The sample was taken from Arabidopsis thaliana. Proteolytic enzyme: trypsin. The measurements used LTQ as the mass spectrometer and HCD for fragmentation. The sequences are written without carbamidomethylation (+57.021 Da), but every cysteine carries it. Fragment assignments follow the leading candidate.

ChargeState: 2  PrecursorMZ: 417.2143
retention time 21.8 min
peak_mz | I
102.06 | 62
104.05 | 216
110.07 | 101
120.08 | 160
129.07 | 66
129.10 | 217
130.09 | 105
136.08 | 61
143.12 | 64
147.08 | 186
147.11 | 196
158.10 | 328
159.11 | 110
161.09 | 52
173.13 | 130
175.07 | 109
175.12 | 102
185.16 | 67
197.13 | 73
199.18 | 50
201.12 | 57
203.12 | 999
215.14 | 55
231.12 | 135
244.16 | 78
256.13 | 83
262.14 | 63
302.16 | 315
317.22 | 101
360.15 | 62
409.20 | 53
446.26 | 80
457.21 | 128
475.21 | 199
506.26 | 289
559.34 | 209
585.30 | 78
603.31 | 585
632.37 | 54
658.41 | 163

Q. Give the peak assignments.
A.
* 104.05 = immonium M
* 120.08 = immonium F
* 129.10 = y1-18
* 130.09 = y1-17
* 147.11 = y1
* 197.13 = internal VP
* 203.12 = a2
* 231.12 = b2
* 262.14 = y2
* 302.16 = y5^2+
* 409.20 = y3
* 457.21 = internal PPFD
* 506.26 = y4
* 585.30 = y5-18
* 603.31 = y5

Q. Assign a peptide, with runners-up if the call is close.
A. {"MVPPFDK": "high"}

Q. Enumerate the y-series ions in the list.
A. y1, y2, y3, y4 and y5.